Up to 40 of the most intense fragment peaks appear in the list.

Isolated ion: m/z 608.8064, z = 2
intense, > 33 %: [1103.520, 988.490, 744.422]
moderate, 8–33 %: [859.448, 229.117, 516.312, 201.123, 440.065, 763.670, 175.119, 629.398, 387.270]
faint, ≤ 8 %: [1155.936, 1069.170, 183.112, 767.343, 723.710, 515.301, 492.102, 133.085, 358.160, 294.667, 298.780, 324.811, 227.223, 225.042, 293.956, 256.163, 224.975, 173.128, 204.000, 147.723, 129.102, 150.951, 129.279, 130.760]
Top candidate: LDEDDLEVLR, near certain, 99%
Molecular formula: C51H85N13O21 | Calculated mass: 1215.5983 Da | Precursor mass error: -0.0 ppm | Cleavages seen: 8 of 9 | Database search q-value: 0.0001 | Observed mass: 1215.598 Da
Ions assigned: y9 (1103.520), y8 (988.490), y6 (744.422), y7 (859.448), b2 (229.117), y4 (516.312), a2 (201.123), y1 (175.119), y5 (629.398), y3 (387.270), b3 (358.160)

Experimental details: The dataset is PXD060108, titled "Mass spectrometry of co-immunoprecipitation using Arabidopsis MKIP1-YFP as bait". Organism(s): Arabidopsis thaliana. Experimental condition: strain: Col-0; extract: anti-YFP co-immunoprecipitate. Digestion was done with trypsin. Tandem mass spectra were obtained on Q Exactive. The software merged each recognised isotope cluster into one peak at charge 1.